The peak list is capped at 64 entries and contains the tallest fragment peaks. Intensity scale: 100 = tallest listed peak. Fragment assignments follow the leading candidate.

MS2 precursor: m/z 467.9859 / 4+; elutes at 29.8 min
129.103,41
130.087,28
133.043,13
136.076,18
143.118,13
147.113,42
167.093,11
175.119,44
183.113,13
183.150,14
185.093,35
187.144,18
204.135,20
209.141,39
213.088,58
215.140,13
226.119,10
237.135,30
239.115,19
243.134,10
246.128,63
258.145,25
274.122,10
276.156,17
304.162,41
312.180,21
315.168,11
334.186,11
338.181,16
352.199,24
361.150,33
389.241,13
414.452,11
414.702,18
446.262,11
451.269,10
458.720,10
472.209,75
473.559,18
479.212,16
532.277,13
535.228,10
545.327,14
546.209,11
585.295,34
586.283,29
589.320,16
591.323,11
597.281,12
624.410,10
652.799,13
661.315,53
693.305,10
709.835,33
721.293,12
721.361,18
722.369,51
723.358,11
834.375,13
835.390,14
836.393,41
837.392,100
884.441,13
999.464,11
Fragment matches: 175.119 (y1) | 312.180 (y2) | 472.209 (y3) | 585.295 (y4) | 884.441 (y7) | 999.464 (y8) | 597.281 (y10++) | 661.315 (y11++) | 709.835 (y12++) | 473.559 (y12+++) | 414.452 (y14++++) | 215.140 (b2) | 352.199 (b3) | 451.269 (b4) | 586.283 (b11++) | 652.799 (y11-NH3++) | 334.186 (b3-H2O) | 187.144 (a2) | 338.181 (int(THV)) | 535.228 (int(PQGHD)) | 133.043 (Imm-C(cam)) | 414.702 (y14++++ 13C)
Candidates:
1. LTHVPQGHDGELLC[+57.0215]HR (confidence 99%)
Calculated mass: 1867.9111 Da
Matched intensity: 33%
Backbone bonds with an ion: 12 of 15
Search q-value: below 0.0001
Species: Homo sapiens
Neutral mass: 1867.914 Da
Order not shown by the fragments: L1-T2, G7-H8, G10-E11

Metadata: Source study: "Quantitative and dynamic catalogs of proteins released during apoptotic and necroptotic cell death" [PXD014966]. organism=Homo sapiens. Experimental condition: time: 1 h; method: label-free. Digestion enzyme: trypsin. Fragmentation was carried out by HCD.